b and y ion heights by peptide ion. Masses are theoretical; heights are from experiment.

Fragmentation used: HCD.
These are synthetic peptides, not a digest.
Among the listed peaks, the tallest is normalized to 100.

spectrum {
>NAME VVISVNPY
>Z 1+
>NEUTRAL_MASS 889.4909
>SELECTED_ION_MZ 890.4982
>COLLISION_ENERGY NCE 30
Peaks
[279.134,100] <y2>; [199.144,69] <b2>; [393.177,42] <y3>; [399.260,33] <b4>; [312.228,25] <b3>; [498.329,9] <b5>
[612.372,9] <b6>; [182.081,4] <y1>
}

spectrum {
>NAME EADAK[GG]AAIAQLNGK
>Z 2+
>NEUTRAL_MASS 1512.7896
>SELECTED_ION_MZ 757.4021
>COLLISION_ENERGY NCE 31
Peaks
[885.515,100] <y9>; [814.478,63] <y8>; [630.357,57] <y6>; [743.441,35] <y7>; [318.177,31] <y3>; [431.261,26] <y4>
[1127.653,17] <y10>; [204.134,16] <y2>; [559.320,16] <y5>; [564.330,16] <y10++>; [316.114,15] <b3>; [629.289,15] <b5>
[599.849,8] <y11++>; [387.151,7] <b4>; [771.363,7] <b7>; [884.447,7] <b8>; [657.362,6] <y12++>; [147.113,5] <y1>
[1198.690,5] <y11>; [201.087,4] <b2>; [684.349,3] <b13++>; [955.484,3] <b9>; [1083.543,3] <b10>; [1313.717,3] <y12>
[692.881,2] <y13++>; [1196.627,2] <b11>
}

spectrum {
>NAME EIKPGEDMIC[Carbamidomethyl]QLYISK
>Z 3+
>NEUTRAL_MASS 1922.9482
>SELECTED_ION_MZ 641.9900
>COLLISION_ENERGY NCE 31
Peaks
[911.466,100] <y7>; [234.145,43] <y2>; [900.413,37] <b8>; [510.292,33] <y4>; [769.373,29] <b7>; [623.376,26] <y5>
[347.229,22] <y3>; [751.435,21] <y6>; [456.236,17] <y7++>; [1024.550,16] <y8>; [147.113,13] <y1>; [841.418,7] <y14++>
[777.371,6] <y13++>; [1013.497,6] <b9>; [512.778,3] <y8++>; [450.710,2] <b8++>; [1301.586,2] <b11>
}

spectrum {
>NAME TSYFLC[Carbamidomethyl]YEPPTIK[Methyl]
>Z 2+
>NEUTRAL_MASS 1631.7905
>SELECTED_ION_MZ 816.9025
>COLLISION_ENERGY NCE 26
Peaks
[1021.502,100] <y8>; [569.366,78] <y5>; [1134.586,46] <y9>; [861.472,45] <y7>; [698.408,27] <y6>; [352.150,23] <b3>
[1281.655,18] <y10>; [499.219,17] <b4>; [612.303,10] <b5>; [511.255,7] <y8++>; [722.863,7] <y11++>; [567.797,5] <y9++>
[641.331,5] <y10++>; [1064.439,5] <b8>; [161.128,3] <y1>; [274.213,2] <y2>; [472.313,2] <y4>; [772.333,2] <b6>
}

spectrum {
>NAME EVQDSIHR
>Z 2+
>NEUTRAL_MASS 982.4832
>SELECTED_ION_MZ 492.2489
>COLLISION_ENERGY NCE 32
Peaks
[755.379,100] <y6>; [627.321,97] <y5>; [512.294,58] <y4>; [175.119,40] <y1>; [312.178,34] <y2>; [378.193,13] <y6++>
[425.262,13] <y3>; [229.118,9] <b2>; [314.164,7] <y5++>; [256.651,4] <y4++>
}

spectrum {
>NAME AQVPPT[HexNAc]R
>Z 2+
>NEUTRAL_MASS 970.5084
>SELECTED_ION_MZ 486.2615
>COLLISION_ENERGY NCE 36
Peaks
[200.103,100] <b2>; [673.352,96] <y4>; [772.420,29] <y5>; [576.299,10] <y3>; [337.179,9] <y4++>; [175.119,7] <y1>
[299.171,6] <b3>
}

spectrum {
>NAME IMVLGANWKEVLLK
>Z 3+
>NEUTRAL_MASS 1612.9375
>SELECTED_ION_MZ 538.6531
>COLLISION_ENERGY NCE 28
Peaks
[685.414,100] <y12++>; [635.880,60] <y11++>; [245.132,56] <b2>; [750.934,52] <y13++>; [579.338,41] <y10++>; [1157.668,35] <y10>
[601.392,25] <y5>; [515.308,23] <y8++>; [1029.609,22] <y8>; [147.113,20] <y1>; [344.200,20] <b3>; [260.197,19] <y2>
[373.281,15] <y3>; [550.827,10] <y9++>; [472.349,9] <y4>; [1100.646,8] <y9>; [585.343,7] <b6>; [1270.752,7] <y11>
[457.284,2] <b4>; [1013.560,2] <b9>; [1241.671,2] <b11>; [1354.755,2] <b12>
}

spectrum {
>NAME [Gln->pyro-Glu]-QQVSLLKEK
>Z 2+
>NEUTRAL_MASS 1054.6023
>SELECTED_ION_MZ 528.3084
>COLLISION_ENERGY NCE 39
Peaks
[240.098,100] <b2>; [717.451,61] <y6>; [404.250,46] <y3>; [517.334,42] <y4>; [276.155,28] <y2>; [339.166,23] <b3>
[630.419,19] <y5>; [426.198,18] <b4>; [816.519,14] <y7>; [147.113,13] <y1>; [359.229,7] <y6++>; [408.763,4] <y7++>
[315.713,2] <y5++>; [539.282,2] <b5>; [909.504,2] <b8>
}

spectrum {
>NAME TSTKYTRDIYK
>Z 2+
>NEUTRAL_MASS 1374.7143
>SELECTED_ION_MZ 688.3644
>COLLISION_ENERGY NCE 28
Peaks
[958.499,100] <y7>; [594.325,87] <y9++>; [147.113,71] <y1>; [310.176,67] <y2>; [1066.553,53] <b9>; [615.312,52] <b10++>
[953.469,48] <b8>; [637.841,41] <y10++>; [1229.616,41] <b10>; [423.260,37] <y3>; [533.780,35] <b9++>; [795.436,32] <y6>
[543.801,27] <y8++>; [1086.594,27] <y8>; [189.087,20] <b2>; [477.238,19] <b8++>; [1187.642,17] <y9>
}